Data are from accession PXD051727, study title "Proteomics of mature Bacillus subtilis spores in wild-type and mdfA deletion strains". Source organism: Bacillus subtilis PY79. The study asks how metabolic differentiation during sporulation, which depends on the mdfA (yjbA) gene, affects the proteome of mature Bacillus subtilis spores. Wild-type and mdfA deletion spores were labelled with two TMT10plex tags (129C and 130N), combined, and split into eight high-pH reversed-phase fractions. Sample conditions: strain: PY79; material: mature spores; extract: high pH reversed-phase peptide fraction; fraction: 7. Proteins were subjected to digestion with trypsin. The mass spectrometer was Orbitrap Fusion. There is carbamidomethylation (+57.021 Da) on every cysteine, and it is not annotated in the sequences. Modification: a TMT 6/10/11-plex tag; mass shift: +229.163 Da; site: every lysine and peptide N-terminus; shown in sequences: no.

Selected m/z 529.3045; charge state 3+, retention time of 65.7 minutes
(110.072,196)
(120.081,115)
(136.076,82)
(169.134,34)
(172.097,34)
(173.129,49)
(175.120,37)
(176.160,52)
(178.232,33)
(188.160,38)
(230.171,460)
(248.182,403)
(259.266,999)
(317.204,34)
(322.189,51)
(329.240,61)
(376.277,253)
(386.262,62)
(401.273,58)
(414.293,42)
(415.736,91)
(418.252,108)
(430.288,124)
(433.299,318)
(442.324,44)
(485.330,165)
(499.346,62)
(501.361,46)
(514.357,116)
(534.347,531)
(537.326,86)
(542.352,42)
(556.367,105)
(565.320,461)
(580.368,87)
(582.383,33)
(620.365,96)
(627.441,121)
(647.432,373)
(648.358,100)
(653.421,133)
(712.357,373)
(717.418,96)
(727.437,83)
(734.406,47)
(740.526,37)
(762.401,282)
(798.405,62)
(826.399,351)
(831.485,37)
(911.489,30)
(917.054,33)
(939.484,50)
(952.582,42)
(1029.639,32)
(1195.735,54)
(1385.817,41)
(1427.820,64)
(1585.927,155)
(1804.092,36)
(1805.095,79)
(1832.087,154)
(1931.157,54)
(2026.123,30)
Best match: STFM(ox)NIITGK 99%
Mods: oxidation on M4 | Elemental formula: C65[13C]8H122N14[15N]2O20S | Calculated mass: 1584.8951 Da | Mass error: -2.2 ppm | Matched intensity: 47% | Neutral mass: 1584.892 Da | Residues whose order the peaks leave open: none
Assignments:
(110.072,196) ?
(120.081,115) F immonium
(136.076,82) ?
(169.134,34) ?
(172.097,34) ?
(173.129,49) ?
(175.120,37) ?
(176.160,52) ?
(178.232,33) ?
(188.160,38) ?
(230.171,460) tag ion
(248.182,403) ?
(259.266,999) ?
(317.204,34) b1
(322.189,51) ?
(329.240,61) ?
(376.277,253) y1
(386.262,62) ?
(401.273,58) ?
(414.293,42) ?
(415.736,91) ?
(418.252,108) b2
(430.288,124) ?
(433.299,318) y2
(442.324,44) ?
(485.330,165) ?
(499.346,62) ?
(501.361,46) ?
(514.357,116) ?
(534.347,531) y3
(537.326,86) a3
(542.352,42) ?
(556.367,105) ?
(565.320,461) b3
(580.368,87) ?
(582.383,33) ?
(620.365,96) ?
(627.441,121) ?
(647.432,373) y4
(648.358,100) b4-CH4SO
(653.421,133) ?
(712.357,373) b4
(717.418,96) ?
(727.437,83) ?
(734.406,47) ?
(740.526,37) ?
(762.401,282) b5-CH4SO
(798.405,62) a5
(826.399,351) b5
(831.485,37) ?
(911.489,30) a6
(917.054,33) ?
(939.484,50) b6
(952.582,42) ?
(1029.639,32) ?
(1195.735,54) ?
(1385.817,41) ?
(1427.820,64) ?
(1585.927,155) ?
(1804.092,36) ?
(1805.095,79) ?
(1832.087,154) ?
(1931.157,54) ?
(2026.123,30) ?